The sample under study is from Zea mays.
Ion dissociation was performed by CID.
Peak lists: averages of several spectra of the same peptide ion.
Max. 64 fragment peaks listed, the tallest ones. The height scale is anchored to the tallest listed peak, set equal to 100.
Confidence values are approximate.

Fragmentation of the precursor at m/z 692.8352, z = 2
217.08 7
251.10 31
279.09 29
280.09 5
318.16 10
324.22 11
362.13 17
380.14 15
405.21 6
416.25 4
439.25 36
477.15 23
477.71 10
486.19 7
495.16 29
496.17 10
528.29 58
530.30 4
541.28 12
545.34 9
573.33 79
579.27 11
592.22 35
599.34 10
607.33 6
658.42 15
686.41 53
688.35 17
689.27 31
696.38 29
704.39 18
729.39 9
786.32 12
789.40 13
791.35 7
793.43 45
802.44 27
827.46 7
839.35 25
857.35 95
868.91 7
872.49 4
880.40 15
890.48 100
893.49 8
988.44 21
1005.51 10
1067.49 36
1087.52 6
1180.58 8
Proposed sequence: DYTDPPPAPLIDA
Confidence in the match: 99%
Mods: none | Explained intensity: 73% | Backbone bonds with an ion: 9 of 12 | Residues the ladder does not order: D1-Y2, P9-L10, D12-A13
Peaks accounted for:
217.08: int TD
251.10: a2
279.09: b2
318.16: y3
324.22: int PLI
362.13: b3-18
380.14: b3
439.25: int PLID
477.15: b4-18
495.16: b4
496.17: b4 M+1
528.29: y5
573.33: int PPPAPL
592.22: b5
599.34: y6
607.33: int PAPLID
689.27: b6
696.38: y7
786.32: b7
793.43: y8
839.35: b8-18
857.35: b8
890.48: y9
1005.51: y10
1067.49: b10
1180.58: b11